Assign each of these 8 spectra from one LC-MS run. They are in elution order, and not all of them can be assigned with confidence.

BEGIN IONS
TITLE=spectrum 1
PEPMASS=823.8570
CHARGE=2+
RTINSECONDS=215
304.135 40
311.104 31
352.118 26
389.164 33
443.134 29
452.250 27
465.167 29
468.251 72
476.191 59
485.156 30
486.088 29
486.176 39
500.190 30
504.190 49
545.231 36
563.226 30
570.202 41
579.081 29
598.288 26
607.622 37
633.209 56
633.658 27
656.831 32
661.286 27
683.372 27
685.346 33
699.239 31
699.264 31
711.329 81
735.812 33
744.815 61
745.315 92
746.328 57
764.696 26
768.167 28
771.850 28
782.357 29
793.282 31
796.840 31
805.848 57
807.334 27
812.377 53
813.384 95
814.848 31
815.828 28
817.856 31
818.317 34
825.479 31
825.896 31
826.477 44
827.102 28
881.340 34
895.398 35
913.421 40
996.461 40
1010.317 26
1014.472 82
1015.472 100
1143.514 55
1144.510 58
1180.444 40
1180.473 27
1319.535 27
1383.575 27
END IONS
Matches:
* SASEEETTTNEPSHK	99%
Peak labels:
m/z 468.251: y(4)
m/z 711.329: y(6) +NE
m/z 812.377: y(7) +T
m/z 913.421: y(8) +T
m/z 1014.472: y(9) +T
m/z 1143.514: y(10) +E
m/z 744.815: y(13) 2+ +SEE
m/z 504.190: b(5)
m/z 996.461: y(9)-H2O
m/z 1383.575: y(12)-H2O
m/z 735.812: y(13)-H2O 2+
m/z 486.176: b(5)-H2O
m/z 476.191: a(5)
m/z 814.848: parent-H2O 2+
m/z 745.315: y(13) 2+ isotope
m/z 1015.472: y(9) isotope
m/z 1144.510: y(10) isotope

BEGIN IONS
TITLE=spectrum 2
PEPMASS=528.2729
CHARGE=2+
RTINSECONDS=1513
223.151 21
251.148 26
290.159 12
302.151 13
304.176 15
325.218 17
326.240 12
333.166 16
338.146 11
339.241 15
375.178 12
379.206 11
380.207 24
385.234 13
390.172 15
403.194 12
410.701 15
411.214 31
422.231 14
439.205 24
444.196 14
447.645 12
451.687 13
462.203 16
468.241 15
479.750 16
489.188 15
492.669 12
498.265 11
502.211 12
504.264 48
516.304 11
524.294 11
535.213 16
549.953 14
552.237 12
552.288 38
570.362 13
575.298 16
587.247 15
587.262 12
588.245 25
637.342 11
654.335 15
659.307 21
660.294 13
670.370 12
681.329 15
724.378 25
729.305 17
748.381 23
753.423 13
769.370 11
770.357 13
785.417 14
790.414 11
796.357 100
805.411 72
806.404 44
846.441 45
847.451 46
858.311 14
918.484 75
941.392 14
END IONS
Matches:
* HLGMLEDLK	99%
Peak labels:
m/z 504.264: y(4)
m/z 748.381: y(6) +ML
m/z 805.411: y(7) +G
m/z 918.484: y(8) +L
m/z 251.148: b(2) +HL
m/z 439.205: b(4) +GM
m/z 552.288: b(5) +L
m/z 681.329: b(6) +E
m/z 796.357: b(7) +D
m/z 290.159: b(3)-H2O
m/z 223.151: a(2)
m/z 411.214: a(4)
m/z 524.294: a(5)
m/z 302.151: internal-LGM

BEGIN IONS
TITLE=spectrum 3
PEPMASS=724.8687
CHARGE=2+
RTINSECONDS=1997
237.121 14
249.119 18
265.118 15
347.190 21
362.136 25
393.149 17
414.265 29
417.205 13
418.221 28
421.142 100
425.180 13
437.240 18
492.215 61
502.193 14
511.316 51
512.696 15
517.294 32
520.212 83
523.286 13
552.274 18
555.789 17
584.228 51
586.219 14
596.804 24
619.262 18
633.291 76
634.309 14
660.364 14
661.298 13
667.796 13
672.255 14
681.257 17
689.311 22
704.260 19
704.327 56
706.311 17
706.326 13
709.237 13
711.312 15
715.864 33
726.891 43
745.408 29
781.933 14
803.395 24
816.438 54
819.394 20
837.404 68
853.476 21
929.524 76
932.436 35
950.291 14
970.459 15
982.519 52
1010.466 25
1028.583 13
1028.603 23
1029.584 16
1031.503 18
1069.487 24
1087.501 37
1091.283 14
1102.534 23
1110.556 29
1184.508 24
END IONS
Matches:
* [-17.0265]-QDGHVLAVEVAAEK	99%
Peak labels:
m/z 347.190: y(3) +AEK
m/z 418.221: y(4) +A
m/z 517.294: y(5) +V
m/z 745.408: y(7) +VE
m/z 816.438: y(8) +A
m/z 929.524: y(9) +L
m/z 1028.603: y(10) +V
m/z 421.142: b(4)
m/z 520.212: b(5) +V
m/z 633.291: b(6) +L
m/z 704.327: b(7) +A
m/z 803.395: b(8) +V
m/z 932.436: b(9) +E
m/z 1031.503: b(10) +V
m/z 1102.534: b(11) +A
m/z 502.193: b(5)-H2O
m/z 393.149: a(4)
m/z 492.215: a(5)
m/z 715.864: parent-H2O 2+

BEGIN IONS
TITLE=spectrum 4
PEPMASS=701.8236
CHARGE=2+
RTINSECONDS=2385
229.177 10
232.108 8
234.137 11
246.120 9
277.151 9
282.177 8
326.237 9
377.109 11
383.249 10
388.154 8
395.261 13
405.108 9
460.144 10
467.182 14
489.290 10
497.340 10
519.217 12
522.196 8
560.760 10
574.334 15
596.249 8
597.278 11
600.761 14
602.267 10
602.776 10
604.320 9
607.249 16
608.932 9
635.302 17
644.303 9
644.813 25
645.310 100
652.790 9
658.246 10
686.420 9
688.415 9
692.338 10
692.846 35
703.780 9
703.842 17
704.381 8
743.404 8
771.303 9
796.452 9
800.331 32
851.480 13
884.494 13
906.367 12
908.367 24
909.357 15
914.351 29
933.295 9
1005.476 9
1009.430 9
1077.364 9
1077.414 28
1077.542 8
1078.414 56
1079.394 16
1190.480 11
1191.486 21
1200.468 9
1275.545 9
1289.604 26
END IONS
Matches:
* VLLYDC[+57.0215]DEFTK	90%
Peak labels:
m/z 914.351: y(7)
m/z 1077.414: y(8) +Y
m/z 1190.480: y(9) +L
m/z 326.237: b(3) +VLL

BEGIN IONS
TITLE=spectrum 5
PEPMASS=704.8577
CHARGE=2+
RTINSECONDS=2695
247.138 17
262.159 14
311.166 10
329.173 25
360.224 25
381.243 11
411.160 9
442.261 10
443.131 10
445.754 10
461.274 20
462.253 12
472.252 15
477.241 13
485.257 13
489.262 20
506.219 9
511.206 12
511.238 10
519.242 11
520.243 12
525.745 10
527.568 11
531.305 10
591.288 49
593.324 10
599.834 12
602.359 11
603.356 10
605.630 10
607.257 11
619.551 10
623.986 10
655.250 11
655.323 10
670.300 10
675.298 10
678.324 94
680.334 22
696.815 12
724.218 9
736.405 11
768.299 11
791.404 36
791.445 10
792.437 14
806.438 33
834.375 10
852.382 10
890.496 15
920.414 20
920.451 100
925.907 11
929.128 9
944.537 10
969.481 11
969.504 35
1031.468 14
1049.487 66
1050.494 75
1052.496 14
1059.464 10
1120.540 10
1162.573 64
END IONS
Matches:
* VFLEELSESEVK	99%
Peak labels:
m/z 462.253: y(4)
m/z 591.288: y(5) +E
m/z 678.324: y(6) +S
m/z 791.404: y(7) +L
m/z 920.451: y(8) +E
m/z 1049.487: y(9) +E
m/z 1162.573: y(10) +L
m/z 655.323: y(11) 2+ +F
m/z 247.138: b(2) +VF
m/z 360.224: b(3) +L
m/z 489.262: b(4) +E
m/z 1031.468: y(9)-H2O
m/z 461.274: a(4)
m/z 485.257: internal-LEEL
m/z 519.242: internal-FLEE
m/z 1050.494: y(9) isotope

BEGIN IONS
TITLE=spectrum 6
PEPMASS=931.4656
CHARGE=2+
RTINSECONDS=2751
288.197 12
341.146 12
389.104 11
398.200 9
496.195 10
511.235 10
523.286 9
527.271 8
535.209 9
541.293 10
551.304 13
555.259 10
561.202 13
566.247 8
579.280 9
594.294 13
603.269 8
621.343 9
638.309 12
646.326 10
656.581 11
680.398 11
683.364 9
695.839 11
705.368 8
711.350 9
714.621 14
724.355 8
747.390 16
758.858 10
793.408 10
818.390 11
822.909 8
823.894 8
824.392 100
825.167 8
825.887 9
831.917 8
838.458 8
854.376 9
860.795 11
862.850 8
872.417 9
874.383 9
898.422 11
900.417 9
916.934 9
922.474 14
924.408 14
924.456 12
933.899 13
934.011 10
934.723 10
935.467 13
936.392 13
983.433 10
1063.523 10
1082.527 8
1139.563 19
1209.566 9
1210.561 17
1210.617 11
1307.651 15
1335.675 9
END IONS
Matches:
* TLPENPAGFTSTATADLR	90%
Peak labels:
m/z 288.197: y(2) +LR
m/z 747.390: y(7)
m/z 935.467: y(9) +TS
m/z 1082.527: y(10) +F
m/z 1139.563: y(11) +G
m/z 1210.617: y(12) +A
m/z 1307.651: y(13) +P
m/z 711.350: y(14) 2+ +N
m/z 824.392: y(16) 2+ +PE
m/z 872.417: y(17)-NH3 2+
m/z 705.368: b(7)-H2O
m/z 922.474: parent-H2O 2+
m/z 566.247: internal-PENPAG

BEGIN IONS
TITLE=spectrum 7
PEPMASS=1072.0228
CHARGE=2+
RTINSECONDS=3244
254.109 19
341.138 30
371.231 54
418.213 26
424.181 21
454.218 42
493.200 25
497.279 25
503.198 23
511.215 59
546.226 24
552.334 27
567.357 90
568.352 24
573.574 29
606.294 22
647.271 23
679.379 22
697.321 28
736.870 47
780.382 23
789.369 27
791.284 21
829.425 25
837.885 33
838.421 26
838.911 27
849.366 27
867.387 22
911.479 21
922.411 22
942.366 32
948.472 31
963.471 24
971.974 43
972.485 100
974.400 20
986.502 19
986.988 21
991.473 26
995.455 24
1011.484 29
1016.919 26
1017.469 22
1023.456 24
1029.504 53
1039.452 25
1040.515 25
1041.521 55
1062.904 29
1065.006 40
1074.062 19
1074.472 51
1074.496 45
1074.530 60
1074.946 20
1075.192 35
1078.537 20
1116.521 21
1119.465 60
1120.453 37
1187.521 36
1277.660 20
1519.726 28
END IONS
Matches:
* YSIM[+15.9949]INEATPYNYPVPVR	60%
* MQGEGHPSASLIDRTIKM[+15.9949]R	10%
The evidence is split between these peptides.
Peak labels (top candidate):
m/z 567.357: y(5)
m/z 1519.726: y(13)
m/z 511.215: b(4)
m/z 867.387: b(7) +INE
m/z 606.294: b(5)-H2O
m/z 849.366: b(7)-H2O

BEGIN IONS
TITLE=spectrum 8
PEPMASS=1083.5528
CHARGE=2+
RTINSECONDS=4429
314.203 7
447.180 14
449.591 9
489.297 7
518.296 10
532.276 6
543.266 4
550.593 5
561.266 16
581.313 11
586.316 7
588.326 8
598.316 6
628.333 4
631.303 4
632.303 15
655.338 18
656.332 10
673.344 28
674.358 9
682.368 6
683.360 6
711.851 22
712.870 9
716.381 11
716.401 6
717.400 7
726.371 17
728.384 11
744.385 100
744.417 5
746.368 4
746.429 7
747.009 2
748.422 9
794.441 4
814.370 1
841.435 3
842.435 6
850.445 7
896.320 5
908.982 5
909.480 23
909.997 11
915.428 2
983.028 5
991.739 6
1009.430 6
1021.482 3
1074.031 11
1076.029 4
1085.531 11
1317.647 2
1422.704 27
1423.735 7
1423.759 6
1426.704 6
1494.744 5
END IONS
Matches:
* SDFPLLAPPTNYGLYEQLK	90%
Peak labels:
m/z 1422.704: y(12)
m/z 711.851: y(12) 2+
m/z 908.982: y(16) 2+
m/z 447.180: b(4)
m/z 673.344: b(6) +LL
m/z 744.385: b(7) +A
m/z 841.435: b(8) +P
m/z 655.338: b(6)-H2O
m/z 726.371: b(7)-H2O

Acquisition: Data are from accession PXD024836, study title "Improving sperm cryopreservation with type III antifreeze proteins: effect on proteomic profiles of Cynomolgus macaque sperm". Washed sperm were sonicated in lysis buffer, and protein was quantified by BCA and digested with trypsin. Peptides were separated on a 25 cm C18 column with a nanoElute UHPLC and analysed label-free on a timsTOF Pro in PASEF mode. Sample conditions: organism: Macaca fascicularis; material: sperm. Digest: trypsin. MS instrument: timsTOF Pro.